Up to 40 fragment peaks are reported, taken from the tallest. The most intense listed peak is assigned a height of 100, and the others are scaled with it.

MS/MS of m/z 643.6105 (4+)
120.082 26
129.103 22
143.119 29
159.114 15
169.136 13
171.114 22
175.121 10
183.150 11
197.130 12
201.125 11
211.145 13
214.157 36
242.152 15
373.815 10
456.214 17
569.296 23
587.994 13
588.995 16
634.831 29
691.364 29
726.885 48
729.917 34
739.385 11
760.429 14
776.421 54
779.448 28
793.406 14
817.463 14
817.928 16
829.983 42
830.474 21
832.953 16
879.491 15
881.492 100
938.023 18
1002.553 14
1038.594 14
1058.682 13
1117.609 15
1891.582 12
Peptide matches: {"QLPGTAELPIVALTAHALAEDRER": 0.90}
Mods: none
Formula: C112H187N33O36
Calculated monoisotopic mass: 2570.3816 Da
Error: +12.1 ppm
Bonds covered: 10 of 23
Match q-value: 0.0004
Source protein: histidine kinase (C3Y92_04485, A0A4P6HHP8)
Position in protein: 376-399
Neutral mass: 2570.413 Da
Residues whose order the peaks leave open: Q1-L2, P3-A6, T14-E23
Interpreted peaks: 143.12 int VA-CO | 171.11 int VA | 175.12 y1 | 183.15 int LP-CO | 211.15 int LP | 214.16 a2 | 242.15 b2 | 456.21 int PGTAE | 569.30 int PGTAEL | 587.99 y16+++ | 634.83 y11++ | 691.36 y12++ | 726.89 y13++ | 776.42 y14++ | 793.41 b8-NH3 | 832.95 y15++ | 881.49 y16++ | 938.02 y17++ | 1002.55 y18++

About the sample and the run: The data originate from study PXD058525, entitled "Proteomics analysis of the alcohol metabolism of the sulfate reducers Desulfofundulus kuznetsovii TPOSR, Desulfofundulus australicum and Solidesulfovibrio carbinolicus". Sample details: material: cells; genotype: wild type; treatment: electron donor: methanol; dose: 20 mM; medium: sulfate basal medium with cobalt and vitamin B12; time: mid-exponential phase. The digesting enzyme was trypsin. How were the spectra acquired? On Orbitrap Exploris 480, using HCD.